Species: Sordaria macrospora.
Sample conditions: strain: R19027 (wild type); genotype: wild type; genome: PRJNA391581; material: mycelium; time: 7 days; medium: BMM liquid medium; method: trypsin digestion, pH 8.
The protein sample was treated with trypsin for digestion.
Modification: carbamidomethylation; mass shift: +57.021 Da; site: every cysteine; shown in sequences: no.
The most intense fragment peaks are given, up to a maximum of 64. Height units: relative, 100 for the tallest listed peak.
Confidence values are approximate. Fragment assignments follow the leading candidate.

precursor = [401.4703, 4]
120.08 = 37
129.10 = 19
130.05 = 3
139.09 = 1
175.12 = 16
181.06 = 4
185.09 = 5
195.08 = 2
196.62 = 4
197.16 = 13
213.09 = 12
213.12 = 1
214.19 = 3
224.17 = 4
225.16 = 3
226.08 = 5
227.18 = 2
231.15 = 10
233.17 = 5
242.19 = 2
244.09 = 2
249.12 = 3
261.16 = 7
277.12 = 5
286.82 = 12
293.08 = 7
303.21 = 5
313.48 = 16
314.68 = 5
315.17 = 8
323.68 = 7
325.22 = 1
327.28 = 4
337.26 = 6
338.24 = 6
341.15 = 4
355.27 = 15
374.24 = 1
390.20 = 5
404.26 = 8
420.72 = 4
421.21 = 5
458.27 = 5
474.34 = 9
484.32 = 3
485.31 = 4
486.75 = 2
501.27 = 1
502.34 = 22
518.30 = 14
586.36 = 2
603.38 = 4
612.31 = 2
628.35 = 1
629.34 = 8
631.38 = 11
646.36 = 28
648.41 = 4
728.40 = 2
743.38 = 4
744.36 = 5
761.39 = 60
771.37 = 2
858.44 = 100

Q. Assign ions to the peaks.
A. 175.12 y_1; 303.21 y_2; 404.26 y_3; 518.30 y_4; 646.36 y_5; 323.68 y_5²⁺; 761.39 y_6; 858.44 y_7; 286.82 y_7³⁺; 486.75 y_8²⁺; 242.19 b_2; 355.27 b_3; 502.34 b_4; 631.38 b_5; 501.27 y_4-NH3; 628.35 y_5-H2O; 629.34 y_5-NH3; 314.68 y_5-H2O²⁺; 315.17 y_5-NH3²⁺; 743.38 y_6-H2O; 744.36 y_6-NH3; 420.72 y_7-H2O²⁺; 421.21 y_7-NH3²⁺; 224.17 b_2-H2O; 225.16 b_2-NH3; 337.26 b_3-H2O; 338.24 b_3-NH3; 484.32 b_4-H2O; 485.31 b_4-NH3; 728.40 b_6-NH3; 214.19 a_2; 327.28 a_3; 474.34 a_4; 603.38 a_5; 185.09 internal PD-CO; 213.09 internal PD; 226.08 internal EN-H2O; 227.18 internal IL; 233.17 internal LF-CO; 244.09 internal EN; 249.12 internal FE-CO; 261.16 internal LF; 277.12 internal FE; 341.15 internal ENP; 374.24 internal ILF; 390.20 internal LFE; 120.08 Imm-F

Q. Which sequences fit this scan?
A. KILFENPDQNTKR
Reliability: 99%
Could also be: none

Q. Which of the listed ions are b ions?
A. b2, b3, b4 and b5.

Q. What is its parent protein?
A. 26S proteasome regulatory subunit 4 homolog (SMACR_03926, A0A8S8ZW13), residues 369 to 381.

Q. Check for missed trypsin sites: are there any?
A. No cut occurred after K1 and K12, so the count is 2.